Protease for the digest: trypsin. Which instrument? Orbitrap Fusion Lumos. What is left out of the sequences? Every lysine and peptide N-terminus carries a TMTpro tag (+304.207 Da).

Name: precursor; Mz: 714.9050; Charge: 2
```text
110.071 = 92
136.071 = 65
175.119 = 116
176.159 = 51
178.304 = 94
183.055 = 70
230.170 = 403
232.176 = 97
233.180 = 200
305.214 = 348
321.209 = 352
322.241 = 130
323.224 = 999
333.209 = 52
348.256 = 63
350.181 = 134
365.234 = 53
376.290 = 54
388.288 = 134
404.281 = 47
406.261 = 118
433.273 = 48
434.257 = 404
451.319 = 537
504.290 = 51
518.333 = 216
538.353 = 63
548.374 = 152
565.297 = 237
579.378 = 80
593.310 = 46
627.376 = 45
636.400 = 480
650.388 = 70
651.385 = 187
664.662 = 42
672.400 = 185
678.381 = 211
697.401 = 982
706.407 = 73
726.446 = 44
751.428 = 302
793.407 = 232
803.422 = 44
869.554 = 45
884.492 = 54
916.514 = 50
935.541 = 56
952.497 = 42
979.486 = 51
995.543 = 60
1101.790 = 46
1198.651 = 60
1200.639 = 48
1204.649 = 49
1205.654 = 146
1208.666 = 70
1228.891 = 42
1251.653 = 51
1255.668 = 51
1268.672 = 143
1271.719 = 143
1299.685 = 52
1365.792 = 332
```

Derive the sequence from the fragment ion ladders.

The precursor m/z of 714.9050 at charge 2+ translates to a neutral mass of 1427.795 Da.

From the C-terminus, the y series, with water plus one proton (19.018) as its origin:
y1 451.319: +432.301 = K(+304.21)
y2 579.378: +128.059 = Q
y3 636.400: +57.022 = G
y4 751.428: +115.028 = possibly D
y6 995.543: +244.115 = possibly F + P, or L/I + M (order not shown)
Subtracting the last y ion from MH+: 433.26 = E with the terminal +304.21

b series, read from the N-terminus, starting from a proton (1.007):
b1 434.257: +433.250 = E with the terminal +304.21
b2 565.297: +131.040 = M
b3 678.381: +113.084 = L/I
b4 793.407: +115.026 = possibly D
From: last b ion; to: whole peptide (MH+ - H2O); difference: 617.39 = an unassigned stretch

These steps get as far as EML<gap 115.026>GQK, leaving the gaps open. L is written for L/I.

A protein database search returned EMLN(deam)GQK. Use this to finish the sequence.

The gap of 115.026 is N(deam), calculated 115.027.
Whole peptide: calculated 1427.794 Da, measured 1427.795.

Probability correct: 0.99
Ion assignments:
| m/z | ion |
|---|---|
| 305.21 | tag ion |
| 406.26 | a_1 |
| 434.26 | b_1 |
| 451.32 | y_1 |
| 565.30 | b_2 |
| 579.38 | y_2 |
| 636.40 | y_3 |
| 650.39 | a_3 |
| 678.38 | b_3 |
| 751.43 | y_4 |
| 793.41 | b_4 |
| 995.54 | y_6 |